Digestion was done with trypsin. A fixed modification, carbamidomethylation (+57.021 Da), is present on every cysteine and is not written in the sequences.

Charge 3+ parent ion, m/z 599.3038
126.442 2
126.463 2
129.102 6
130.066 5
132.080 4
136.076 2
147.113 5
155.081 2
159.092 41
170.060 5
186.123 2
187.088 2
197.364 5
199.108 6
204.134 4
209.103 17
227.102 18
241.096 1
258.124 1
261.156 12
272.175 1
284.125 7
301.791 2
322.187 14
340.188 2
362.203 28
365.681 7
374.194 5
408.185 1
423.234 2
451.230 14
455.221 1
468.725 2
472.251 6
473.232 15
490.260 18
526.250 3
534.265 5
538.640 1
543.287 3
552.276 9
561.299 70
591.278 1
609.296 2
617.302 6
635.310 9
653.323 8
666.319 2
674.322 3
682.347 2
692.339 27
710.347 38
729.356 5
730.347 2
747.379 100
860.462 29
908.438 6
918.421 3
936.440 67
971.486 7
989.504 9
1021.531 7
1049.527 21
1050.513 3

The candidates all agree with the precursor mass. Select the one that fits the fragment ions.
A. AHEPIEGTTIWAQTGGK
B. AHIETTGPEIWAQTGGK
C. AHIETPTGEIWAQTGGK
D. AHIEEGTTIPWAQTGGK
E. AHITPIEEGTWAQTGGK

AHIETTGPEIWAQTGGK, option B. The b and y ions that match come to 13 for A, 19 for B, 17 for C, 12 for D and 12 for E.

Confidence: firm
Explained peaks: y7+ at 747.379, y6+ at 561.299, b9+ at 936.440, Imm-W at 159.092, b7+ at 710.347, y8+ at 860.462, y4+ at 362.203, b7-H2O+ at 692.339, b10+ at 1049.527, internal-PE at 227.102, y5+ at 490.260, b2+ at 209.103, y5-NH3+ at 473.232, b3+ at 322.187, b4+ at 451.230, y3+ at 261.156, y9+ at 989.504, b6-H2O+ at 635.310, b5+ at 552.276, b6+ at 653.323, a10+ at 1021.531, y7-NH3++ at 365.681, y9-H2O+ at 971.486, internal-GPE at 284.125, internal-PE-CO at 199.108, y5-H2O+ at 472.251, y1-H2O+ at 129.102, b5-H2O+ at 534.265, y1+ at 147.113, y7++ at 374.194, y2+ at 204.134, y6-H2O+ at 543.287, y7-NH3+ at 730.347, internal-GP at 155.081, a7+ at 682.347, y2-H2O+ at 186.123, internal-PEI at 340.188, b11-H2O++ at 609.296, a4+ at 423.234, b9++ at 468.725, internal-WA at 258.124